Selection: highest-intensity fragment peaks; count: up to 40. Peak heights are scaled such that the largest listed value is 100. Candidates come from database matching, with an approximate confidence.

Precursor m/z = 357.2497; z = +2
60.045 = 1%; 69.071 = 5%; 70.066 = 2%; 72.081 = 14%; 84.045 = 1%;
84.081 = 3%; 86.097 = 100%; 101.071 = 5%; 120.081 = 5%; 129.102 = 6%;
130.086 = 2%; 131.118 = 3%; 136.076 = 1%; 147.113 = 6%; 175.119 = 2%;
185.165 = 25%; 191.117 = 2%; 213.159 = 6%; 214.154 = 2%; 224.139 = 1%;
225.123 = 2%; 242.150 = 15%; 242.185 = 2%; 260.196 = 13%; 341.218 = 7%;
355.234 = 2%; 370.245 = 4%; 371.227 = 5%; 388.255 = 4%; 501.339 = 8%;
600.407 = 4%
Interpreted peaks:
- 72.081: immonium V
- 84.081: immonium K-NH3
- 86.097: immonium L/I
- 129.102: y1-H2O+
- 130.086: y1-NH3+
- 147.113: y1+
- 185.165: a2+
- 213.159: b2+
- 242.150: internal LAG
- 242.185: y2-H2O+
- 260.196: y2+
- 341.218: internal VLAG
- 355.234: internal LAGI
- 370.245: y4-H2O+
- 371.227: y4-NH3+
- 388.255: y4+
- 501.339: y5+
- 600.407: y6+
Best match: LVLAGIK
Confidence in the match: confident
Mods: none
Chemical formula: C34H64N8O8
Monoisotopic mass: 712.4847 Da
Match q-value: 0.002
Observed mass: 712.485 Da
Specificity: one end was not made by the enzyme
Residues whose order the peaks leave open: A4-G5

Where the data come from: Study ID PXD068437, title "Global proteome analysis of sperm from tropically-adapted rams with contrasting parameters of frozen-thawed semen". The biological source of the sample is Ovis aries. Conditions of this sample: strain: hair sheep. Proteins were digested with trypsin. For these measurements the instrument was Q Exactive Plus.